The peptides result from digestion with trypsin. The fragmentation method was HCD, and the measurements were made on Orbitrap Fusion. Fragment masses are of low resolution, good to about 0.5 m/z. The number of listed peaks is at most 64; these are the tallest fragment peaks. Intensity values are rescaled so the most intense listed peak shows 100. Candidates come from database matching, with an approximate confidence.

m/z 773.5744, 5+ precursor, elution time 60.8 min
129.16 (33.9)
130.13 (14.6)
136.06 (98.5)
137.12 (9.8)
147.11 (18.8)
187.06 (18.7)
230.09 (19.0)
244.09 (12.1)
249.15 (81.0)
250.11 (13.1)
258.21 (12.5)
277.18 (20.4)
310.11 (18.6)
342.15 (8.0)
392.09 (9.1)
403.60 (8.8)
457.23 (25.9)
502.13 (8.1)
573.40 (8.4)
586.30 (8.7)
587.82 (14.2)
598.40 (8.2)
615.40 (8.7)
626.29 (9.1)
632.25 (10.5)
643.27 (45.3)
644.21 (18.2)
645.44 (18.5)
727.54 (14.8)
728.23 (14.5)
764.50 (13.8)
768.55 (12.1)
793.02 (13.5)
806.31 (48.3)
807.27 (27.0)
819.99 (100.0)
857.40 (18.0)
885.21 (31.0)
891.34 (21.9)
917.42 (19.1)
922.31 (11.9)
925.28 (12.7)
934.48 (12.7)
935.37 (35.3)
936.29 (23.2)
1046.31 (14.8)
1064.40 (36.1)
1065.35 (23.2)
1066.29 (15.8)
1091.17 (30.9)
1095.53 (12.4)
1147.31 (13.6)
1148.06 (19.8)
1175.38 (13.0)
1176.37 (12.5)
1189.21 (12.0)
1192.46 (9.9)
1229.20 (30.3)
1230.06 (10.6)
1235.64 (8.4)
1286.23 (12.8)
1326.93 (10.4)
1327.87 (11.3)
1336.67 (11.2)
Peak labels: y1 (147.11); y2 (310.11); y3 (457.23); y4 (586.30); y5 (643.27); y6 (806.31); y6++ (403.60); y7 (935.37); y8 (1064.40); y9 (1192.46); y18+++ (764.50); b2 (277.18); b3 (392.09); b7 (891.34); b20++ (1229.20); b20+++ (819.99); b22++ (1336.67); y1-H2O (129.16); y5-NH3 (626.29); b5-NH3 (632.25); a2 (249.15); imm(Y) (136.06); y5 13C (644.21); y6 13C (807.27); y7 13C (936.29); y8 13C (1065.35)
ID: YIDQEELNKTKPIWTRNPDDITQEEYGEFYK at M+1 - unlikely, 30%; or YIDQEELN(+0.98)KTKPIWTRNPDDITQEEYGEFYK - unlikely, 25%; or YIDQEELNKTKPIWTRN(+0.98)PDDITQEEYGEFYK - unlikely, 20%